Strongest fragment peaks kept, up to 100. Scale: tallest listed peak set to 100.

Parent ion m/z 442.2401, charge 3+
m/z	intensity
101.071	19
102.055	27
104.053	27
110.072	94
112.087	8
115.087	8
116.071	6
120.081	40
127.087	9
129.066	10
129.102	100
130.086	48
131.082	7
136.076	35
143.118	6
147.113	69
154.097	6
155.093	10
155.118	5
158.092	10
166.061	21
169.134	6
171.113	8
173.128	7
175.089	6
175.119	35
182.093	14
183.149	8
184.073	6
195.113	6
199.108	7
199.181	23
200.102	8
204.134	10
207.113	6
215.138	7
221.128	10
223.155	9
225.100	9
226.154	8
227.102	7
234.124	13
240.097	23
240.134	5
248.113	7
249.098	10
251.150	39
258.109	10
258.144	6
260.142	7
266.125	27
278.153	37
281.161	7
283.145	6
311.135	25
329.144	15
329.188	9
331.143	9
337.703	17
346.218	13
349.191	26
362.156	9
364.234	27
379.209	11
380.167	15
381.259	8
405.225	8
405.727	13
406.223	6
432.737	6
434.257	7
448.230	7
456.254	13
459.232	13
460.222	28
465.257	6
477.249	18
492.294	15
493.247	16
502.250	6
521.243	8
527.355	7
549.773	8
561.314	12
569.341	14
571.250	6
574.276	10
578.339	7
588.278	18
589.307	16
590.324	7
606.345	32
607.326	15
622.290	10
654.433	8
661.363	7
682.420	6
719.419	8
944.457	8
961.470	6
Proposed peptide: IIHQNLEQAMK (prob. 99%)
Modified residues: none; Molecular formula: C57H97N17O17S; Precursor error: +1.2 ppm; Explained intensity: 46%; Bond coverage: 8 of 10
Assignments: imm Q = 101.071; imm E = 102.055; imm M = 104.053; imm H = 110.072; y1-H2O = 129.102; y1-NH3 = 130.086; y1 = 147.113; a2 = 199.181; y2-H2O = 260.142; y2 = 278.153; int. EQA-H2O = 311.135; int. EQA = 329.144; int. QAM = 331.143; y3 = 349.191; b3 = 364.234; int. IHQ = 379.209; int. HQN = 380.167; y4-NH3 = 460.222; y4 = 477.249; b4 = 492.294; y9^2 = 549.773; y5-H2O = 588.278; b5-NH3 = 589.307; b6 = 719.419; y8-NH3 = 944.457; y8 = 961.470

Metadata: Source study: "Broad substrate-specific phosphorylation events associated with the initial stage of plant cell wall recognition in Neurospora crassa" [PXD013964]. Source species: Neurospora crassa. Conditions of this sample: strain: FGSC 2489; genotype: wild type; medium: Vogel's salts, pre-grown on 2% sucrose; treatment: glucomannodextrins; dose: 2 mM; time: 2 minute. Digestion of the proteins employed trypsin. Spectra were acquired on Q Exactive.